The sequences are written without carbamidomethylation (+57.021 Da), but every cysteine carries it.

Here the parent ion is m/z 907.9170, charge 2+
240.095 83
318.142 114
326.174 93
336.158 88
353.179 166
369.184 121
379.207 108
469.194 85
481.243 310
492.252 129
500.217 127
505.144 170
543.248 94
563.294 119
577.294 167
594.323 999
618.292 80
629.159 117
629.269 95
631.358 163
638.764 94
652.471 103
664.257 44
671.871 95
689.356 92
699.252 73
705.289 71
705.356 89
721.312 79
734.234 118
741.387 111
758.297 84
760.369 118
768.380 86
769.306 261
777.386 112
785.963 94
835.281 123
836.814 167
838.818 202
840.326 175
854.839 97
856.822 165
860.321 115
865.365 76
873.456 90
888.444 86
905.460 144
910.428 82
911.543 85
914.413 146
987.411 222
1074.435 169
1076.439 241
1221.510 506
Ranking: {"(-17.03)-QIQQLFSFADEM(+15.99)SGSK": 0.90}
Modified residues: cyclisation to pyroglutamate on the N-terminus and oxidation on M12
Molecular formula: C79H119N19O28S
Precursor mass error: +0.1 ppm
Share of listed intensity explained: 39%
Precursor neutral mass: 1813.819 Da
Annotation:
b5	594.323
y11	1221.510
b4	481.243
y7	769.306
y9	987.411
y8	840.326
y10	1074.435
b5-NH3	577.294
b3	353.179
b6	741.387
b3-NH3	336.158

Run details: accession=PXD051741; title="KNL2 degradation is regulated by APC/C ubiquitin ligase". Sample: Arabidopsis thaliana. Recorded for this sample: extract: IgG bead affinity purification, in-gel tryptic digest. Protease for the digest: trypsin. Spectrometer: maXis.